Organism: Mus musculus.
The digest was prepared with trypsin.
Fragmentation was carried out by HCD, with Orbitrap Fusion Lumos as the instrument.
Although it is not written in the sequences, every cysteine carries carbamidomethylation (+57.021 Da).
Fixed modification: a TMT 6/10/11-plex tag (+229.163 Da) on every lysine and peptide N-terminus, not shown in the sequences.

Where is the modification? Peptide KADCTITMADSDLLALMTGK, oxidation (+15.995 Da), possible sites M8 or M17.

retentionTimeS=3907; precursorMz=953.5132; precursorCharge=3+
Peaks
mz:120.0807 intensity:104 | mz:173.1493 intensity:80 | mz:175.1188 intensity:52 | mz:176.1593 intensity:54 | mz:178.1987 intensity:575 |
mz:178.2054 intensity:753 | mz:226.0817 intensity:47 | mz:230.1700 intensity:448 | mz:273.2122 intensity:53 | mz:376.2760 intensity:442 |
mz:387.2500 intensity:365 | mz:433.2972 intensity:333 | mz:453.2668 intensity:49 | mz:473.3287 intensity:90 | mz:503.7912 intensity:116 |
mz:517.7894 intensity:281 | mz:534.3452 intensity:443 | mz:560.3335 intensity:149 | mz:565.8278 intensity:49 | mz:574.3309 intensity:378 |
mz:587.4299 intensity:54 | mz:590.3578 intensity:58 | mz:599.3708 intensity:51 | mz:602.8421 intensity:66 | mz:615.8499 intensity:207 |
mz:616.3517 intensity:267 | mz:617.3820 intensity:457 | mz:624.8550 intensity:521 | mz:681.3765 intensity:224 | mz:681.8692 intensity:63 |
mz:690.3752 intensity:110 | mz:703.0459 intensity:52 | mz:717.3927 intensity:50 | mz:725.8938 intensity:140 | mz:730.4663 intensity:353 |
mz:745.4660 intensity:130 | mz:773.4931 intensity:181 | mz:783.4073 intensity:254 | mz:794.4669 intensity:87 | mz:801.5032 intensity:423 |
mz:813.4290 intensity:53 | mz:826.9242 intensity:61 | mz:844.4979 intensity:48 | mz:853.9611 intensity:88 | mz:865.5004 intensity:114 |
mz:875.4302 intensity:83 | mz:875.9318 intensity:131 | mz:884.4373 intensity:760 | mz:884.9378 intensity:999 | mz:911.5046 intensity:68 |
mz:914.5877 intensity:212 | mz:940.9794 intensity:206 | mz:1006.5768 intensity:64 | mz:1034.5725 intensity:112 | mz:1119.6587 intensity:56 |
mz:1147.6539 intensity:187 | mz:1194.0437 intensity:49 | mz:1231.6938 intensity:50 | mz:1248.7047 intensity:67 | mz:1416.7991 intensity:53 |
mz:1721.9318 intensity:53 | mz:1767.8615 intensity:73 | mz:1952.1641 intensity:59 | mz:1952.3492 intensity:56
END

The modified site is M17, giving KADCTITMADSDLLALM[+15.9949]TGK. The observation of y4 at 681.3765, b10(2+) at 783.4073 and b12(2+) at 884.4373 is consistent with M17 and inconsistent with M8.

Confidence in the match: 0.99
Labelled peaks: 376.2760 is y1 | 433.2972 is y2 | 534.3452 is y3 | 681.3765 is y4 | 794.4669 is y5 | 865.5004 is y6 | 587.4299 is b1 | 773.4931 is b3 | 387.2500 is b3(2+) | 1034.5725 is b5 | 517.7894 is b5(2+) | 1147.6539 is b6 | 574.3309 is b6(2+) | 1248.7047 is b7 | 624.8550 is b7(2+) | 690.3752 is b8(2+) | 725.8938 is b9(2+) | 783.4073 is b10(2+) | 826.9242 is b11(2+) | 1767.8615 is b12 | 884.4373 is b12(2+) | 940.9794 is b13(2+) | 617.3820 is y4-CH4SO | 730.4663 is y5-CH4SO | 801.5032 is y6-CH4SO | 914.5877 is y7-CH4SO | 615.8499 is b7-H2O(2+) | 875.4302 is b12-H2O(2+) | 875.9318 is b12-NH3(2+) | 1006.5768 is a5 | 1119.6587 is a6 | 230.1700 is cleaved tag | 616.3517 is b7-H2O(2+) M+1 | 884.9378 is b12(2+) M+1